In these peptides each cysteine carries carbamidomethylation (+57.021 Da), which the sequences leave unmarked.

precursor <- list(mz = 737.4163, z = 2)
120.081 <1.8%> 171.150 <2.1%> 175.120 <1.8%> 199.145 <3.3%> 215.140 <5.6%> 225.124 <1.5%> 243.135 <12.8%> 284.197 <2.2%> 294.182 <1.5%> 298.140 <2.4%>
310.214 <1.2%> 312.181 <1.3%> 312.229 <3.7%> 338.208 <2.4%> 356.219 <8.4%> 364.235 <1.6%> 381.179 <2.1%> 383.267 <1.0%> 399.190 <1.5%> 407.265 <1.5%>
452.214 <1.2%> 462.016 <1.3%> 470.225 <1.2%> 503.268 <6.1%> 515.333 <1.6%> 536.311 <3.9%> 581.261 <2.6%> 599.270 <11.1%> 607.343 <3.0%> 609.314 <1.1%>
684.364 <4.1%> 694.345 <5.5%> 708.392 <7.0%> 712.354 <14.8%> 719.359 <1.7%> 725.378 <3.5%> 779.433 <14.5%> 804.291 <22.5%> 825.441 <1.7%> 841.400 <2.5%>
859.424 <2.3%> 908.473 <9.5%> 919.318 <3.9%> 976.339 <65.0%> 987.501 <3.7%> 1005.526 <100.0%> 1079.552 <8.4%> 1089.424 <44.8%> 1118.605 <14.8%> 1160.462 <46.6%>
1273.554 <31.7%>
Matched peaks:
| m/z | ion |
|---|---|
| 294.182 | y2 |
| 407.265 | y3 |
| 536.311 | y4 |
| 607.343 | y5 |
| 708.392 | y6 |
| 779.433 | y7 |
| 908.473 | y8 |
| 1005.526 | y9 |
| 503.268 | y9(2+) |
| 1118.605 | y10 |
| 243.135 | b2 |
| 356.219 | b3 |
| 225.124 | b2-H2O |
| 338.208 | b3-H2O |
| 215.140 | a2 |
| 298.140 | PEA internal |
| 399.190 | PEAT internal |
| 470.225 | PEATA internal |
| 599.270 | PEATAE internal |
| 120.081 | imm F |
Peptide candidates:
  ELLLPEATAELFK - 99%
Mods: none | Theoretical neutral mass: 1472.8126 Da | Mass error: +3.7 ppm | Explained intensity: 42% | Bonds covered: 10 of 12 | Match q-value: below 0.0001 | Species: Toxoplasma gondii | Measured neutral mass: 1472.818 Da | Residues whose order the peaks leave open: E1-L2, F12-K13

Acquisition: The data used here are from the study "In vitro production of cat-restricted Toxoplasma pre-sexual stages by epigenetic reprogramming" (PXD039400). The study covers Homo sapiens and Toxoplasma gondii RH. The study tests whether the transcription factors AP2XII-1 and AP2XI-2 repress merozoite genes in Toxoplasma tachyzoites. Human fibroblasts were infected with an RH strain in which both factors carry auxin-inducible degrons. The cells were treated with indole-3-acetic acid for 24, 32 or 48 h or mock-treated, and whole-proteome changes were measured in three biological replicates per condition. Recorded for this sample: strain: RH AP2XII-1 mAID / AP2XI-2 mAID; material: infected human foreskin fibroblast cells; genotype: AP2XII-1 and AP2XI-2 conditional double knockdown (auxin-inducible degron); treatment: indole-3-acetic acid (AP2 depletion); time: 48 h; medium: DMEM with 10% fetal bovine serum. Protein digestion was performed with trypsin. The experiment used Q Exactive HF as its mass spectrometer.